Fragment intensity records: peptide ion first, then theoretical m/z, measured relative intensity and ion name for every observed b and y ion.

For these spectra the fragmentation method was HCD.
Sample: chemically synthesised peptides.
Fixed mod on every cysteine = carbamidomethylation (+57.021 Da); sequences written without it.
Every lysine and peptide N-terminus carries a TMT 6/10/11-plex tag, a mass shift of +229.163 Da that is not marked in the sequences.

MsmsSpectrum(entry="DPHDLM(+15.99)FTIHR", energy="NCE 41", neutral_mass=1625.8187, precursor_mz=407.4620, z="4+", peakList=[(156.593, 4, "y2 2+"), (175.119, 36, "y1"), (213.135, 1, "y3 2+"), (290.158, 11, "b3 2+"), (312.178, 25, "y2"), (345.197, 100, "b1"), (347.672, 47, "b4 2+"), (404.214, 6, "b5 2+"), (425.262, 18, "y3"), (442.250, 9, "b2"), (477.731, 2, "b6 2+"), (526.310, 12, "y4"), (579.309, 2, "b3"), (673.378, 5, "y5"), (694.336, 5, "b4")])

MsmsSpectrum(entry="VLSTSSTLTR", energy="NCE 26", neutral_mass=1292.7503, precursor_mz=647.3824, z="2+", peakList=[(175.119, 62, "y1"), (276.167, 6, "y2"), (329.239, 100, "b1"), (389.251, 4, "y3"), (442.323, 39, "b2"), (490.298, 4, "y4"), (529.355, 16, "b3"), (577.330, 5, "y5"), (630.402, 13, "b4"), (664.362, 11, "y6"), (717.434, 12, "b5"), (765.410, 15, "y7"), (852.442, 50, "y8"), (905.514, 30, "b7"), (965.526, 97, "y9"), (1018.598, 22, "b8"), (1119.646, 27, "b9")])

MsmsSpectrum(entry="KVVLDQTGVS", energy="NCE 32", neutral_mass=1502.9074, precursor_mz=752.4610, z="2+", peakList=[(205.118, 3, "y2"), (363.187, 1, "y4"), (507.342, 100, "b5 2+"), (571.371, 39, "b6 2+"), (587.428, 7, "b1"), (621.895, 35, "b7 2+"), (650.405, 94, "b8 2+"), (699.940, 27, "b9 2+"), (785.565, 7, "b3"), (898.649, 4, "b4"), (1013.676, 8, "b5"), (1141.734, 4, "b6"), (1242.782, 1, "b7"), (1299.804, 2, "b8")])

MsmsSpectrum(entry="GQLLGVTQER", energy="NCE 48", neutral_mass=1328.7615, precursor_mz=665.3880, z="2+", peakList=[(175.119, 82, "y1"), (287.192, 43, "b1"), (304.162, 9, "y2"), (415.250, 100, "b2"), (432.220, 6, "y3"), (528.334, 72, "b3"), (533.268, 8, "y4"), (632.336, 2, "y5"), (641.418, 29, "b4"), (689.358, 9, "y6"), (698.440, 53, "b5"), (797.508, 7, "b6"), (802.442, 6, "y7"), (898.556, 2, "b7"), (915.526, 3, "y8"), (1043.584, 1, "y9")])

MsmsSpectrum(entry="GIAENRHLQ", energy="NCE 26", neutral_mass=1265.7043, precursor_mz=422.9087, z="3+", peakList=[(147.076, 37, "y1"), (260.160, 9, "y2"), (287.192, 1, "b1"), (334.185, 10, "y5 2+"), (400.276, 10, "b2"), (434.225, 2, "y7 2+"), (435.753, 31, "b6 2+"), (471.313, 10, "b3"), (504.283, 100, "b7 2+"), (553.320, 3, "y4"), (560.825, 60, "b8 2+"), (600.355, 20, "b4"), (667.363, 5, "y5"), (714.398, 2, "b5"), (796.406, 2, "y6"), (870.500, 4, "b6")])

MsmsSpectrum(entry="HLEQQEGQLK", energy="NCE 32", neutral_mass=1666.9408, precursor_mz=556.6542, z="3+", peakList=[(240.660, 5, "b2 2+"), (245.184, 2, "y2 2+"), (305.182, 25, "b3 2+"), (367.229, 29, "b1"), (369.211, 59, "b4 2+"), (376.276, 100, "y1"), (433.240, 54, "b5 2+"), (480.313, 33, "b2"), (489.360, 82, "y2"), (497.761, 41, "b6 2+"), (526.272, 20, "b7 2+"), (590.301, 13, "b8 2+"), (609.356, 73, "b3"), (617.418, 24, "y3"), (646.843, 2, "b9 2+"), (674.440, 90, "y4"), (737.414, 52, "b4"), (803.482, 37, "y5"), (865.473, 20, "b5"), (931.541, 6, "y6"), (994.516, 10, "b6"), (1051.537, 9, "b7"), (1179.596, 3, "b8")])